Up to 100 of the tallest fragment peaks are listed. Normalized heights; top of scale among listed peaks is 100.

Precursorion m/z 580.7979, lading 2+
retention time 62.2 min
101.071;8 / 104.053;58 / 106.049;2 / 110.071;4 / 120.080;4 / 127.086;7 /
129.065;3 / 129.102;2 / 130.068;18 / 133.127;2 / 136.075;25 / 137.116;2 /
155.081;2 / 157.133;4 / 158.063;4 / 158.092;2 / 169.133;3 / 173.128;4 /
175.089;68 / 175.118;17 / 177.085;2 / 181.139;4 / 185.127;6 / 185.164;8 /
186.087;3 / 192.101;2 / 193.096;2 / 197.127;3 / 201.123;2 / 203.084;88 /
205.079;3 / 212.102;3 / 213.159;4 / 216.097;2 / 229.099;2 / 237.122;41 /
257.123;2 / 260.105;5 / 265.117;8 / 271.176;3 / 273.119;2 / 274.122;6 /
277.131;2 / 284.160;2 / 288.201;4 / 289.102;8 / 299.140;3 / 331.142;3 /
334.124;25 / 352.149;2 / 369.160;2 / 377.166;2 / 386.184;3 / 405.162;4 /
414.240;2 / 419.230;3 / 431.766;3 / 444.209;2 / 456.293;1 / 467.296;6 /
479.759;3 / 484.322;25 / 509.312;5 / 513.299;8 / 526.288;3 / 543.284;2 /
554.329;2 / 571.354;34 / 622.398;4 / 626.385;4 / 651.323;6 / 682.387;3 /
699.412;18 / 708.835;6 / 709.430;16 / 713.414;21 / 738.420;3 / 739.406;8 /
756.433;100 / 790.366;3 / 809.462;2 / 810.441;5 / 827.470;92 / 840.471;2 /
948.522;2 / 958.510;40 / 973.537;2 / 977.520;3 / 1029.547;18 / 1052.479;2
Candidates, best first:
#1 MAMAGQSPVLR [99%]
Modifications: none | Calculated monoisotopic mass: 1159.5842 Da | Intensity explained: 72% | Protein match: Polypyrimidine tract-binding protein 1 (PTBP1, P26599) | Location: 175-185 | Organism: Homo sapiens | Measured neutral mass: 1159.581 Da
Fragment assignments: 756.433 (y7) | 827.470 (y8) | 203.084 (b2) | 175.089 (a2) | 104.053 (Imm-M) | 958.510 (y9) | 571.354 (y5) | 334.124 (b3) | 484.322 (y4) | 1029.547 (y10) | 699.412 (y6) | 175.118 (y1) | 739.406 (y7-NH3) | 185.164 (VL-CO internal) | 101.071 (Imm-Q) | 274.122 (AMA internal) | 467.296 (y4-NH3) | 260.105 (MAG internal) | 810.441 (y8-NH3) | 288.201 (y2) | 213.159 (VL internal) | 405.162 (b4) | 682.387 (y6-NH3) | 331.142 (AMAG internal) | 169.133 (PV-CO internal) | 738.420 (y7-H2O) | 186.087 (GQ internal) | 197.127 (PV internal) | 271.176 (y2-NH3) | 479.759 (y9^2+) | 129.065 (AG internal) | 257.123 (AGQ internal) | 554.329 (y5-NH3) | 809.462 (y8-H2O) | 377.166 (a4) | 284.160 (SPV internal) | 273.119 (GQS internal) | 158.092 (y1-NH3) | 414.240 (y8^2+) | 216.097 (QS internal)

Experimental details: Organism of origin: Homo sapiens. Sample details: material: cultured cells; method: SILAC triplex (light, medium, heavy), Q Exactive HCD DDA; mixed cell types: embryonic stem cells, embryonic stem cell-derived MSC, bone marrow-derived MSC; extract: chromatin-bound protein fraction; fraction: 12. Fragmentation by HCD.